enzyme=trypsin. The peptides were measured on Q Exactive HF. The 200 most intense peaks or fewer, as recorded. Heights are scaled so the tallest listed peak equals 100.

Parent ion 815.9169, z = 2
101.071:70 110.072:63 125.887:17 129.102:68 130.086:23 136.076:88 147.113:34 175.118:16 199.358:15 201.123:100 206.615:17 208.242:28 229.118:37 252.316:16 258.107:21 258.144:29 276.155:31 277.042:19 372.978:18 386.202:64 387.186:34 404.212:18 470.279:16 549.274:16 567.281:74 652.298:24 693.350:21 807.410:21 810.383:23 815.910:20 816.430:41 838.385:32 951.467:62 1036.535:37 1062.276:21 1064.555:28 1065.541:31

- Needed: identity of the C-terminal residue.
  K = lysine.

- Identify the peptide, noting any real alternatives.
  DLQTHGWLLYQEK (prob. 99%)

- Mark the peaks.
  101.071 is imm(Q) | 110.072 is imm(H) | 129.102 is y1-H2O | 130.086 is y1-NH3 | 136.076 is imm(Y) | 147.113 is y1 | 201.123 is a2 | 229.118 is b2 | 258.107 is internal QE | 258.144 is y2-H2O | 276.155 is y2 | 386.202 is y3-H2O | 387.186 is y3-NH3 | 404.212 is y3 | 470.279 is internal GWLL | 549.274 is y4-H2O | 567.281 is y4 | 652.298 is b6 | 693.350 is y11-NH3 2+ | 807.410 is p-NH3 2+ | 810.383 is a7 | 815.910 is p 2+ | 838.385 is b7 | 951.467 is b8 | 1036.535 is y8 | 1064.555 is b9

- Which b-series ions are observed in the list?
  b2, b6, b7, b8 and b9.

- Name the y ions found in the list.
  y1, y2, y3, y4 and y8.

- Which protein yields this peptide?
  ATP-dependent RNA helicase DHX29 (DHX29, Q7Z478), residues 1264 to 1276.

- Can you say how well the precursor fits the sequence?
  m/z calculated: 815.9148. Resulting error: +2.5 ppm.